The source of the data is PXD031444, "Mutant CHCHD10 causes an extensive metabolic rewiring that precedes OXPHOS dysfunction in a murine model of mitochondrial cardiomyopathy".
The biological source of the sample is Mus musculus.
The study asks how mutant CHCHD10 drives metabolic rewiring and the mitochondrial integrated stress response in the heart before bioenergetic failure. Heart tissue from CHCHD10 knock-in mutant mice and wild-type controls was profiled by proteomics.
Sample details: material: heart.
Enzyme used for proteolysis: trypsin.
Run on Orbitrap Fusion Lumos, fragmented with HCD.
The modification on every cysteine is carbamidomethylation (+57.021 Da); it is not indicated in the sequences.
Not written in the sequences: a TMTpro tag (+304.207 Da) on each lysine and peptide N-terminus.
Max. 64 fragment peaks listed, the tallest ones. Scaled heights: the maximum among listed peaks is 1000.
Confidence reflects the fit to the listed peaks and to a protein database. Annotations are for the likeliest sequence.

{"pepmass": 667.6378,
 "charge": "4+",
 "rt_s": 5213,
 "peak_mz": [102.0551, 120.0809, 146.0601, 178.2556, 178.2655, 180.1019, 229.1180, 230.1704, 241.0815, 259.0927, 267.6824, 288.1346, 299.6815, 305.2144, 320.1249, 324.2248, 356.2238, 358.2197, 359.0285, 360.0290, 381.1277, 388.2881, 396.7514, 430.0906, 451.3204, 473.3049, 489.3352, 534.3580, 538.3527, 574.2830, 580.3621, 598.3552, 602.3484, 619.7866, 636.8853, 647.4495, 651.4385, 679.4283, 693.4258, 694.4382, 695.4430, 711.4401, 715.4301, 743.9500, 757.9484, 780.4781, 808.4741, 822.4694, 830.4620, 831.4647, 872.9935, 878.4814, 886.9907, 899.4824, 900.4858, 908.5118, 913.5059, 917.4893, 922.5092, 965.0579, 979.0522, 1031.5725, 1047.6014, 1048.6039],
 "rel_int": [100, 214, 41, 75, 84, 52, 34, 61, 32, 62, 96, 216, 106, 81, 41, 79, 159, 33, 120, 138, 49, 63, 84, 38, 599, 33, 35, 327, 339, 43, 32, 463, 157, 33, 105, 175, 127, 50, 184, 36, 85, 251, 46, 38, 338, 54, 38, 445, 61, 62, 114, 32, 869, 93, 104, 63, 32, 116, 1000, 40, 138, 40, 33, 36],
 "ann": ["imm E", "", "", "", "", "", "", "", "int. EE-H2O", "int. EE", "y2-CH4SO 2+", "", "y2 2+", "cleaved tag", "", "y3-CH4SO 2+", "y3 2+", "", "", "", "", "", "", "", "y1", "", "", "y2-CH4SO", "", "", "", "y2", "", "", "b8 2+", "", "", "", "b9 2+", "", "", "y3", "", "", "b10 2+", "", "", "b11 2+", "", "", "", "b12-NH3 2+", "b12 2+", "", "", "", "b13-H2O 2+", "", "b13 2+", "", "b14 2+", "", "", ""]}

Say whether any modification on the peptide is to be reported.
Yes, this peptide carries oxidation on M16.

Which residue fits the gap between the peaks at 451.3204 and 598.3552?
The gap is 147.0348, which matches methionine (M) with oxidation, residue mass 147.0354.

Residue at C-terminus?
It is lysine (K).

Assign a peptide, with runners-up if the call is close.
TLQILRENLEEEAIIM[Oxidation]K
Conf.: confident, 99%
Close rivals: -